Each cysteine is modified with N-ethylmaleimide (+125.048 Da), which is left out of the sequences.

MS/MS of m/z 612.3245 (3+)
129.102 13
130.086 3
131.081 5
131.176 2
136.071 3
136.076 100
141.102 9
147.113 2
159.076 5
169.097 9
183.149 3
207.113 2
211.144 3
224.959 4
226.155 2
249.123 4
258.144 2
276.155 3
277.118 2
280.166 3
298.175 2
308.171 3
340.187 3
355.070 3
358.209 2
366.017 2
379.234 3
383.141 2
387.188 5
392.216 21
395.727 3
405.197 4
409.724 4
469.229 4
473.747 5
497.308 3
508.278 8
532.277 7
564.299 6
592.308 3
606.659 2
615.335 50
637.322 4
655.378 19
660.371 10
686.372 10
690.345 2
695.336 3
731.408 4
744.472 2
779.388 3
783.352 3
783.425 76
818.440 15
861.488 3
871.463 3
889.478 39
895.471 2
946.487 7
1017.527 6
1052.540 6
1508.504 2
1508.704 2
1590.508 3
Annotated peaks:
147.113  y1
276.155  y2
405.197  y3
615.335  y5
308.171  y5²⁺
686.372  y6
783.425  y7
392.216  y7²⁺
946.487  y8
473.747  y8²⁺
1017.527  y9
159.076  b2
358.209  b4
655.378  b7
818.440  b8
409.724  b8²⁺
889.478  b9
1052.540  b10
129.102  y1-H2O
130.086  y1-NH3
258.144  y2-H2O
387.188  y3-H2O
871.463  b9-H2O
131.081  a2
861.488  a9
141.102  int. PA-CO
169.097  int. PA
183.149  int. PL-CO
211.144  int. PL
226.155  int. KP
280.166  int. PSL-H2O
298.175  int. PSL
340.187  int. PLE
379.234  int. PAPL
469.229  int. PLEE
508.278  int. PAPLE
532.277  int. PSLYA
637.322  int. PAPLEE
695.336  int. PSLYAY
136.076  immonium Y
Sequence: SAAKPSLYAYPAPLEEK - high, 99%
Precursor error: +0.2 ppm
Explained intensity: 86%
Bond coverage: 11 of 16
Protein's organism: Drosophila melanogaster
Measured neutral mass: 1833.952 Da

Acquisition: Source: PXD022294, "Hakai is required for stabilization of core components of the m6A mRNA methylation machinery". Material from Drosophila melanogaster was analysed. Conditions of this sample: strain: S2R+; material: cells; genotype: control knockdown (lacZ dsRNA). Digestion: trypsin. Spectra were acquired by HCD fragmentation; the instrument was Q Exactive Plus.